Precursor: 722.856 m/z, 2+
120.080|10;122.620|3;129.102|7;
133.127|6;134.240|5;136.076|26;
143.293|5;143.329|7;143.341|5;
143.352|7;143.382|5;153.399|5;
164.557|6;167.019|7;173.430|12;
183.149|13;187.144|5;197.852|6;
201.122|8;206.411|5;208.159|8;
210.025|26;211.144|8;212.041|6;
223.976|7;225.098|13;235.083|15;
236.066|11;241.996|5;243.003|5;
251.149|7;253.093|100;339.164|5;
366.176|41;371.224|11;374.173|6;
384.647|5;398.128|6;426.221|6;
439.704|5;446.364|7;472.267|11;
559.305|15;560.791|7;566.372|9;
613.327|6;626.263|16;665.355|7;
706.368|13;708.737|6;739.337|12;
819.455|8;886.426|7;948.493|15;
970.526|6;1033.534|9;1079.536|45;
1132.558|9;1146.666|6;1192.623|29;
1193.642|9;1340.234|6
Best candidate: DHIMEIFSTYGK(+4.03) (prob. 0.99)
Mods: a SILAC label on K12
Chemical formula: C65H93[2H]4N15O20S
Explained intensity: 59%
Bonds covered: 10 of 11
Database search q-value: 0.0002
From protein: RNA-binding protein with serine-rich domain 1 (RNPS1, Q15287)
Position in protein: 175-186
Neutral mass: 1443.697 Da
Residues whose order the peaks leave open: G11-K12
Identified fragments:
120.080  immonium F
133.127  y1-H2O
136.076  immonium Y
208.159  y2
225.098  a2
235.083  b2-H2O
251.149  int. HI
253.093  b2
366.176  b3
371.224  y3
374.173  int. IME
472.267  y4
559.305  y5
626.263  b5
665.355  y11++
706.368  y6
739.337  b6
819.455  y7
886.426  b7
948.493  y8
1079.536  y9
1192.623  y10

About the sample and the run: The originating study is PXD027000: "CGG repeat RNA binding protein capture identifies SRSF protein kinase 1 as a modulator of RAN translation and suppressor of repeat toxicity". Sample from Homo sapiens. Experimental condition: strain: HEK293T; material: cells; extract: FLAG pull-down of PP7-tagged RNA. Protease used: trypsin. Mass spectrometer Orbitrap Fusion, fragmentation HCD.